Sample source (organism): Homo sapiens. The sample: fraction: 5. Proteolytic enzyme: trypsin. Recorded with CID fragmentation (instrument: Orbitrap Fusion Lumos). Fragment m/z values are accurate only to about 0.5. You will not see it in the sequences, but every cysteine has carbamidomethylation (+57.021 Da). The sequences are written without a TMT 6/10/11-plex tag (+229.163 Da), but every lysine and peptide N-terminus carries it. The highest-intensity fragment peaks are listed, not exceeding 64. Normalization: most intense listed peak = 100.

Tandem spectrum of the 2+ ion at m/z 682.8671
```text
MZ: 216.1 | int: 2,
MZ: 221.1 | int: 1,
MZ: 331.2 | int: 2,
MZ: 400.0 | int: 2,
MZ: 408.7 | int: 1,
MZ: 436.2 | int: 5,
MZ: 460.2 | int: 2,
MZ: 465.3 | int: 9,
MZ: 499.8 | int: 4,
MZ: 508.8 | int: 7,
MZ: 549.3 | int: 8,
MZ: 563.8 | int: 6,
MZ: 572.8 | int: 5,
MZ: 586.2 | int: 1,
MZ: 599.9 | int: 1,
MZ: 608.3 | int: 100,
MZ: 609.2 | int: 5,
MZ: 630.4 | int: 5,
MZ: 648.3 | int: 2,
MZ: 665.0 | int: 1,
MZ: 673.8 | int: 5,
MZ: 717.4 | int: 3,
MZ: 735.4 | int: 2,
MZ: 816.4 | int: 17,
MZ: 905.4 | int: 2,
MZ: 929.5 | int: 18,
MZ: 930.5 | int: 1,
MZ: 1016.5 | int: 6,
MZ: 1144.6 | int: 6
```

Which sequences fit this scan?
* TEGLSVLSQAM, 0.99

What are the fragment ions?
221.1 (y2), 436.2 (y4), 460.2 (b2), 549.3 (y5), 630.4 (b4), 648.3 (y6), 673.8 (parent-H2O++), 735.4 (y7), 816.4 (b6), 929.5 (b7), 930.5 (b7 isotope), 1144.6 (b9)

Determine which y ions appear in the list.
y2, y4, y5, y6 and y7.

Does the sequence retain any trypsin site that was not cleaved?
It has none.

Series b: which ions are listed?
b2, b4, b6, b7 and b9.

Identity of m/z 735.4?
m/z 735.4, ion y7, the last 7 residues (SVLSQAM), charge 1+.